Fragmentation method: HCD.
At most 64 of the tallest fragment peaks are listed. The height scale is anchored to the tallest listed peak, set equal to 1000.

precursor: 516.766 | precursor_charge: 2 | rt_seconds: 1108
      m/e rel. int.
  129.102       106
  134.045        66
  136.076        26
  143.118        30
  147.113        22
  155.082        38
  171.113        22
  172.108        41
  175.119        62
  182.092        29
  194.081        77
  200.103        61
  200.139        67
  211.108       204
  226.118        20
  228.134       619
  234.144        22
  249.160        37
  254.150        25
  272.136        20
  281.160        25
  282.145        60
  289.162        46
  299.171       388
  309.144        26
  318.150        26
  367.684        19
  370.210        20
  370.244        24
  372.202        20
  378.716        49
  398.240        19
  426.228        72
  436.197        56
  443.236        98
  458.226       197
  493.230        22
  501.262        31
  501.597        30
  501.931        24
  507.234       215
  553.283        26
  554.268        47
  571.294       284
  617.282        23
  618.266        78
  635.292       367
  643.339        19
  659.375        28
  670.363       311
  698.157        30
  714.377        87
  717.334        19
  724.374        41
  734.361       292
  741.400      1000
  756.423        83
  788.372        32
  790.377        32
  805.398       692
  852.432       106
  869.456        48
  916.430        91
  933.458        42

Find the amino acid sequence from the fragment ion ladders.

Precursor neutral mass is 1031.517 Da (m/z 516.766, charge state 2+).

y series from the C-terminal end, starting value H2O + H+ (19.018):
y1 175.119: +156.101 = R
y2 289.162: +114.043 = N
y3 436.197: +147.035 = M(+15.99)
y4 507.234: +71.037 = A
y5 635.292: +128.058 = Q
y6 734.361: +99.069 = V
y7 805.398: +71.037 = A
y8 933.458: +128.060 = Q
Step from the last y ion to MH+: 99.07 = V

The b series is read from the N-terminus and starts from a proton (1.007):
b2 228.134: +227.127 = possibly A + R, or L/I + N, or Q + V (order not shown)
b3 299.171: +71.037 = A
b4 398.240: +99.069 = V

The spectrum is assigned to VQAVQAM[Oxidation]NR, calculated mass 1031.518 Da.

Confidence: very high
Assigned peaks:
175.119	y1
289.162	y2
436.197	y3
507.234	y4
635.292	y5
318.150	y5^2
734.361	y6
367.684	y6^2
805.398	y7
933.458	y8
228.134	b2
299.171	b3
398.240	b4
272.136	y2-NH3
443.236	y4-CH4SO
571.294	y5-CH4SO
618.266	y5-NH3
670.363	y6-CH4SO
717.334	y6-NH3
741.400	y7-CH4SO
788.372	y7-NH3
869.456	y8-CH4SO
916.430	y8-NH3
211.108	b2-NH3
281.160	b3-H2O
282.145	b3-NH3
200.139	a2
370.244	a4
143.118	internal AV-CO
171.113	internal AV
172.108	internal QA-CO
200.103	internal QA
370.210	internal AVQA